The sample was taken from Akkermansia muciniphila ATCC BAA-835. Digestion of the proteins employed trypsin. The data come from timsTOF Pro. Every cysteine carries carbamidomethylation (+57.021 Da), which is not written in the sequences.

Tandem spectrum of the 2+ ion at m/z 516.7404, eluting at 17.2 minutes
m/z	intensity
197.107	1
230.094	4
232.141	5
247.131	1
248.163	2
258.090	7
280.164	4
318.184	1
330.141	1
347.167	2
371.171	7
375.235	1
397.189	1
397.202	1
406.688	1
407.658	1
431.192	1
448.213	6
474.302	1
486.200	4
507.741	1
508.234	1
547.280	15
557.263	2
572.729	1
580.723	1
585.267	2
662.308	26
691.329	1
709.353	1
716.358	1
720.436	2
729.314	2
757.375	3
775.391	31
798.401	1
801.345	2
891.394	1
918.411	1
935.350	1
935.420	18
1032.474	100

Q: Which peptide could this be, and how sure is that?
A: PCLDVTDGR [firm]

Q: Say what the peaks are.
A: 230.09 is a2, 232.14 is y2, 258.09 is b2, 330.14 is y3-NH3, 347.17 is y3, 371.17 is b3, 448.21 is y4, 486.20 is b4, 507.74 is p-H2O²⁺, 547.28 is y5, 585.27 is b5, 662.31 is y6, 757.38 is y7-H2O, 775.39 is y7, 801.35 is b7, 935.42 is y8, 1032.47 is p

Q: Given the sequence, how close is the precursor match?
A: Theoretical m/z 516.7426; mass error -4.2 ppm.

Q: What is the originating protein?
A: Imidazole glycerol phosphate synthase subunit HisF (hisF, B2UQA2), residues 8 to 16.

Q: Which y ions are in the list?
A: y2, y3, y4, y5, y6, y7 and y8.